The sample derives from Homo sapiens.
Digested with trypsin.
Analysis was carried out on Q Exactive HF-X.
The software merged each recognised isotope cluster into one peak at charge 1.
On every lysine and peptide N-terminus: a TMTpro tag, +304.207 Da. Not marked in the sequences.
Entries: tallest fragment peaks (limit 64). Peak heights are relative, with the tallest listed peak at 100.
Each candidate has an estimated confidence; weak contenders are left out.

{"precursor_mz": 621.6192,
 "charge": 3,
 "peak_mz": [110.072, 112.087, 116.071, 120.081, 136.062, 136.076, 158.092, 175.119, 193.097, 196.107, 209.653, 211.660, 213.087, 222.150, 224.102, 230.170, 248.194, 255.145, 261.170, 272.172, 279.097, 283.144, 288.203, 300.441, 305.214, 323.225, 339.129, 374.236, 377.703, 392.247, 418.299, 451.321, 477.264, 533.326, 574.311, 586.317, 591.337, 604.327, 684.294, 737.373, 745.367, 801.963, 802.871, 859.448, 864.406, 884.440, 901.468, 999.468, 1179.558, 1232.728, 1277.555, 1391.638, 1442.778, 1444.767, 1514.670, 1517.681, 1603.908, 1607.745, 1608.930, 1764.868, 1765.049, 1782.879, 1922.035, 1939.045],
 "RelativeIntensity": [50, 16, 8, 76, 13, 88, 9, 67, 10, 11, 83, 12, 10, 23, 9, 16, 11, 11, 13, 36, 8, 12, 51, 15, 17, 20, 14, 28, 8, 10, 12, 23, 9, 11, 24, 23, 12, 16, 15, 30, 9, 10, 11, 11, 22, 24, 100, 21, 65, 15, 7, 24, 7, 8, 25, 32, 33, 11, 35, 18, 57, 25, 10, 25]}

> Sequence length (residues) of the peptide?
Peptide length = 11 residues.

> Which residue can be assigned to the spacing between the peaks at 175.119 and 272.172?
It works out to 97.053, which fits proline (P) (residue mass 97.053).

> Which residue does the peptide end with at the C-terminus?
Arginine (R).

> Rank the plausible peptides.
S[Phospho]PDYDFYYRPR
Assignment confidence: 99%

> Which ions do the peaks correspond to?
| m/z | ion |
|---|---|
| 112.09 | Imm-R-NH3 |
| 120.08 | Imm-F |
| 136.08 | Imm-Y |
| 158.09 | y1-NH3 |
| 175.12 | y1 |
| 213.09 | PD internal |
| 255.15 | y2-NH3 |
| 272.17 | y2 |
| 279.10 | DY internal |
| 305.21 | tag ion |
| 377.70 | y5²⁺ |
| 574.31 | y4-NH3 |
| 586.32 | b3-H3PO4 |
| 591.34 | y4 |
| 684.29 | b3 |
| 737.37 | y5-NH3 |
| 864.41 | b5-H3PO4 |
| 884.44 | y6-NH3 |
| 901.47 | y6 |
| 999.47 | y7-NH3 |
| 1179.56 | y8 |
| 1277.56 | y9-NH3 |
| 1391.64 | y10 |

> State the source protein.
Titin (TTN, Q8WZ42), residues 33000 to 33010.

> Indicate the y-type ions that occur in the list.
y1, y2, y4, y5, y6, y8 and y10.

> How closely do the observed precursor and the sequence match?
-0.2 ppm, based on a calculated m/z of 621.6193.